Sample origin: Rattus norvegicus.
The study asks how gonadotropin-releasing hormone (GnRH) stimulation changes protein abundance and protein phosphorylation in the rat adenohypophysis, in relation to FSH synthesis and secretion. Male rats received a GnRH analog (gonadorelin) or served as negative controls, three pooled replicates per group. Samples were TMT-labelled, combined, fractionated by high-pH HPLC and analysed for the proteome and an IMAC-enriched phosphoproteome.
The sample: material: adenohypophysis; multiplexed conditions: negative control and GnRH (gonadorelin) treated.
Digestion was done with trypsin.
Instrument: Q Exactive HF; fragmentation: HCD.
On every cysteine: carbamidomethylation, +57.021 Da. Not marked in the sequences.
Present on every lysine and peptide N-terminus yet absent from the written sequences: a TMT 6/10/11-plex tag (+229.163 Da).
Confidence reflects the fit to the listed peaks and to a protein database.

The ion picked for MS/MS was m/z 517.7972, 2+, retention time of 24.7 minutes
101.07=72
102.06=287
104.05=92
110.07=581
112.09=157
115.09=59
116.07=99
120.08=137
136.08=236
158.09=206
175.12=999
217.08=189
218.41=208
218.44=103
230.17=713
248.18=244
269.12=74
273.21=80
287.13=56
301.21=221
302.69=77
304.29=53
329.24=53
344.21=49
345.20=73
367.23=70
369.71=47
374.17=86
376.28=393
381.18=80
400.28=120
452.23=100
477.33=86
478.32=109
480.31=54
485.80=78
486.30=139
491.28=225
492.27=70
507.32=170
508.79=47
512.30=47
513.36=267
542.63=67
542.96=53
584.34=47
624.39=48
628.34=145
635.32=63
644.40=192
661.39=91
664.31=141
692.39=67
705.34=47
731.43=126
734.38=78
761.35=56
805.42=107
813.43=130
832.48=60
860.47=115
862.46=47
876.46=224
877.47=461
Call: AVLMSER - very strong, 98%
PTMs: only the fixed ones; Elemental formula: C41[13C]4H80N11[15N]O13S; Precursor mass error: +0.5 ppm; Intensity explained: 41%; Cleavages seen: 6 of 6; Observed mass: 1033.580 Da
Peaks accounted for:
175.12 → y1
635.32 → y5
734.38 → y6
301.21 → b1
400.28 → b2
513.36 → b3
644.40 → b4
731.43 → b5
860.47 → b6
158.09 → y1-NH3
287.13 → y2-NH3
374.17 → y3-NH3
273.21 → a1
832.48 → a6
508.79 → precursor-H2O++
102.06 → immonium E
104.05 → immonium M
112.09 → immonium R-NH3
230.17 → intact tag